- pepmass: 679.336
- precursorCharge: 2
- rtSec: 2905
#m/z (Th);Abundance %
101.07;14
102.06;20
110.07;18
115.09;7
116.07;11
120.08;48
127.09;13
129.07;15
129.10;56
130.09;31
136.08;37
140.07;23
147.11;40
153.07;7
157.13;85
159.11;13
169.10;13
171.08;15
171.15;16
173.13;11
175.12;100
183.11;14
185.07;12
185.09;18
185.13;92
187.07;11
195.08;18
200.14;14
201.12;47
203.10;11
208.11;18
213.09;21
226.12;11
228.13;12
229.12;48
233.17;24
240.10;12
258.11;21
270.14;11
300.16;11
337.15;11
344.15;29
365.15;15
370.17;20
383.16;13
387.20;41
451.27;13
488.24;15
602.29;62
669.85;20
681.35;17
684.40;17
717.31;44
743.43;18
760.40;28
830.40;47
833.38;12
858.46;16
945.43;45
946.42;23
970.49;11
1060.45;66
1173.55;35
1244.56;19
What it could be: {"LALDDLDNTPDR": 0.99}
Chemical formula: C56H92N16O23
Theoretical neutral mass: 1356.6521 Da
Intensity explained: 51%
Bond coverage: 10 of 11
Source protein: SAP domain-containing protein (PHATRDRAFT_48676, B7G829)
Precursor neutral mass: 1356.657 Da
Stretches of unproven order: P10-D11
Assigned peaks: a_2 = 157.13, y_1 = 175.12, int(PD-CO) = 185.09, b_2 = 185.13, int(LD-CO) = 201.12, int(PD) = 213.09, int(LD) = 229.12, int(ALD) = 300.16, int(LDD) = 344.15, y_3-NH3 = 370.17, y_3 = 387.20, y_4 = 488.24, y_5 = 602.29, y_6 = 717.31, y_7 = 830.40, y_8 = 945.43, y_9 = 1060.45, y_10 = 1173.55, y_11 = 1244.56

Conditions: The sample was prepared from Phaeodactylum tricornutum. Recorded for this sample: strain: Pt1 CCMP2561; material: cells; time: 7 days. The protease used was trypsin. Mass spectrometer: Q Exactive HF. Fragmentation method: HCD.